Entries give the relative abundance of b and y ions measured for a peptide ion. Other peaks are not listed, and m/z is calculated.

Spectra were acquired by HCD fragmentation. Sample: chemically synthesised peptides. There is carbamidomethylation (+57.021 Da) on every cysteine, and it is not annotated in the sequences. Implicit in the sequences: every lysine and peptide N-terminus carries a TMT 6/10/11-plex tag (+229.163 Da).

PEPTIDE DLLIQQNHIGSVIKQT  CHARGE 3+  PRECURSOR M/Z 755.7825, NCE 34
120.066 | 1 <y1>
345.197 | 57 <b1>
458.281 | 36 <b2>
571.365 | 100 <b3>
596.338 | 65 <b8(2+)>
605.382 | 38 <y3>
606.369 | 14 <y9(2+)>
652.880 | 14 <b9(2+)>
681.391 | 11 <b10(2+)>
684.449 | 81 <b4>
718.466 | 28 <y4>
774.441 | 3 <b12(2+)>
812.508 | 41 <b5>
817.534 | 11 <y5>
904.567 | 15 <y6>
940.567 | 27 <b6>
961.588 | 93 <y7>
1054.609 | 45 <b7>
1074.672 | 23 <y8>
1191.668 | 3 <b8>
1211.731 | 4 <y9>

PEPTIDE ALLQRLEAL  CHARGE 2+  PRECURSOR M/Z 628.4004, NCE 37
132.102 | 24 <y1>
203.139 | 36 <y2>
301.207 | 72 <b1>
332.182 | 5 <y3>
406.271 | 73 <b5(2+)>
414.291 | 59 <b2>
462.813 | 13 <b6(2+)>
527.335 | 100 <b7(2+)>
562.853 | 36 <b8(2+)>
601.367 | 7 <y5>
655.434 | 40 <b4>
729.425 | 20 <y6>
842.509 | 40 <y7>
955.594 | 46 <y8>
1053.662 | 4 <b7>

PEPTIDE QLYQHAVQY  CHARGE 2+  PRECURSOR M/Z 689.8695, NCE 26
182.081 | 1 <y1>
310.140 | 11 <y2>
358.229 | 2 <b1>
409.208 | 3 <y3>
450.250 | 56 <b5(2+)>
471.313 | 4 <b2>
480.245 | 1 <y4>
485.769 | 100 <b6(2+)>
535.303 | 63 <b7(2+)>
599.333 | 58 <b8(2+)>
617.304 | 4 <y5>
634.376 | 9 <b3>
762.435 | 37 <b4>
899.494 | 18 <b5>
970.531 | 25 <b6>
1069.599 | 23 <b7>

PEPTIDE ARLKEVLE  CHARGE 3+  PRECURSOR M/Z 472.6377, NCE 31
148.060 | 100 <y1>
229.158 | 43 <b2(2+)>
261.145 | 86 <y2>
457.308 | 43 <b2>
528.850 | 71 <b5(2+)>
558.353 | 29 <y7(2+)>
578.384 | 71 <b6(2+)>
634.926 | 29 <b7(2+)>
959.597 | 29 <y6>

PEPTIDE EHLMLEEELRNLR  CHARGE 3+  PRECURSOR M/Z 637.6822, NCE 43
175.119 | 53 <y1>
248.639 | 15 <b2(2+)>
279.677 | 2 <y4(2+)>
288.203 | 7 <y2>
305.182 | 32 <b3(2+)>
336.219 | 26 <y5(2+)>
359.213 | 41 <b1>
370.702 | 9 <b4(2+)>
400.741 | 7 <y6(2+)>
402.246 | 13 <y3>
427.244 | 6 <b5(2+)>
465.262 | 5 <y7(2+)>
491.765 | 4 <b6(2+)>
496.272 | 100 <b2>
556.286 | 2 <b7(2+)>
586.325 | 5 <y9(2+)>
609.356 | 37 <b3>
651.845 | 6 <y10(2+)>
671.431 | 3 <y5>
708.387 | 6 <y11(2+)>
740.396 | 16 <b4>
755.400 | 5 <b10(2+)>
776.917 | 8 <y12(2+)>
800.474 | 3 <y6>
853.480 | 3 <b5>
982.523 | 4 <b6>

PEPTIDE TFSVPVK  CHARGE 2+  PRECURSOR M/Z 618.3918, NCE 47
331.218 | 67 <b1>
376.276 | 81 <y1>
475.344 | 16 <y2>
478.286 | 51 <b2>
565.318 | 100 <b3>
572.397 | 87 <y3>
664.387 | 16 <b4>
671.465 | 5 <y4>
758.497 | 2 <y5>
905.566 | 1 <y6>